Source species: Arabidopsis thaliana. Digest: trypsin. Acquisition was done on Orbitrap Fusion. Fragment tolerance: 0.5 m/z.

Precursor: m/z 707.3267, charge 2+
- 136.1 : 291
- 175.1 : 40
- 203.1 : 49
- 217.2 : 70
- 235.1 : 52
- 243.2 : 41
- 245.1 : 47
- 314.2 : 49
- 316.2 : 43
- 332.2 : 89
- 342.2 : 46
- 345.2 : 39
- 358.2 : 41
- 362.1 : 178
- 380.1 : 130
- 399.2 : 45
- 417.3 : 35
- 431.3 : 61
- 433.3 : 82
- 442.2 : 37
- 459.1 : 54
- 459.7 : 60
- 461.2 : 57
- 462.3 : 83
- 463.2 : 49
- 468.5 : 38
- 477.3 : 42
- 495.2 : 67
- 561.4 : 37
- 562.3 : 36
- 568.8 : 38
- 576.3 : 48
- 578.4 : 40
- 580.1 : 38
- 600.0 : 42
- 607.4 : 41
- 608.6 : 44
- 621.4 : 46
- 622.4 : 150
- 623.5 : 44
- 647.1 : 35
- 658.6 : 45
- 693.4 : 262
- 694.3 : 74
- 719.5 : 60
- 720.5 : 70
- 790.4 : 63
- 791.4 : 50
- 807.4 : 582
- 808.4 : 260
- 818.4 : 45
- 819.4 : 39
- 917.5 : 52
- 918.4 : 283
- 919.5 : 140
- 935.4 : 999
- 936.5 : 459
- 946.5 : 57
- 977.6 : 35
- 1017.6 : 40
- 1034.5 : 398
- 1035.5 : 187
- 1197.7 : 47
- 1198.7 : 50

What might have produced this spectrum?
ESYVQNAC(+57.02)SVTR
Match confidence: firm, 99%
Runners-up: none close

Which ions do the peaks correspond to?
136.1 Y immonium, 175.1 y1, 217.2 b2, 358.2 y3-NH3, 362.1 b3-H2O, 380.1 b3, 461.2 b4-H2O, 462.3 y4, 607.4 b5, 622.4 y5, 623.5 y5 M+1, 693.4 y6, 694.3 y6 M+1, 790.4 y7-NH3, 807.4 y7, 808.4 y7 M+1, 917.5 y8-H2O, 918.4 y8-NH3, 919.5 y8-NH3 M+1, 935.4 y8, 936.5 y8 M+1, 1017.6 y9-NH3, 1034.5 y9, 1035.5 y9 M+1, 1197.7 y10

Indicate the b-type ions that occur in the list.
b2, b3 and b5.

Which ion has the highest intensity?
You are looking at y8 at m/z 935.4, which corresponds to the last 8 residues (QNACSVTR), charge 1+.

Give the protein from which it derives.
Pectinesterase inhibitor domain-containing protein (At3g62820, A0A384KS64), residues 31 to 42; number of other genes with the same peptide: 1.

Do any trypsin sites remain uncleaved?
There are none.